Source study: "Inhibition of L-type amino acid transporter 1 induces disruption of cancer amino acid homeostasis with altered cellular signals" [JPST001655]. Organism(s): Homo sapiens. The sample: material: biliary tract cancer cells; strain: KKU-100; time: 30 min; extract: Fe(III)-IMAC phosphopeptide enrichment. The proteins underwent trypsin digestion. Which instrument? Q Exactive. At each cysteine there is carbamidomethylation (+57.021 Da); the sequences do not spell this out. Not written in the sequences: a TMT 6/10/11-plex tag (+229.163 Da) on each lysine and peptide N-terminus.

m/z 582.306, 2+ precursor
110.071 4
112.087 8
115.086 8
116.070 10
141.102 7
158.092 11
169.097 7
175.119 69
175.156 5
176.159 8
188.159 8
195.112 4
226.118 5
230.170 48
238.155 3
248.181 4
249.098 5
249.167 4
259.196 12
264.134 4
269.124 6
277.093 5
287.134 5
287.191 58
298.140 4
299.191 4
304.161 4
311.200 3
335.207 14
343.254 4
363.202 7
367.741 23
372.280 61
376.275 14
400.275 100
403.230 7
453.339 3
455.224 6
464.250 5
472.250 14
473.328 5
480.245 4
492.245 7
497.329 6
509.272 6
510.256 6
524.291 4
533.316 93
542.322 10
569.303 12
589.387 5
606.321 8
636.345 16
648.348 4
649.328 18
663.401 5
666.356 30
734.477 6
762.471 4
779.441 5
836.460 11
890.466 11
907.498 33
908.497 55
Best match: GLPPS(ph)VER (0.99)
Mods: phosphorylation on S5 | Formula: C45[13C]4H84N12[15N]O17P | Calculated mass: 1162.5950 Da | Matched intensity: 59% | Backbone bonds with an ion: 6 of 7 | Source protein: RNA binding motif protein, X-linked-like-1 (RBMXL1, Q96E39) | Protein positions: 347-354 | Taxon: Homo sapiens | Residues the ladder does not order: P4-S5
Peak annotations:
  400.275 b2
  533.316 precursor-98^2
  175.119 y1
  372.280 a2
  287.191 b1
  230.170 intact tag
  666.356 y6-98
  472.250 y4-98
  259.196 a1
  569.303 y5-98
  158.092 y1-17
  112.087 imm. R-17
  403.230 y3
  497.329 b3
  663.401 b5-98
  287.134 y2-17
  779.441 y7-98
  304.161 y2
  195.112 int(PP)
  762.471 b6-98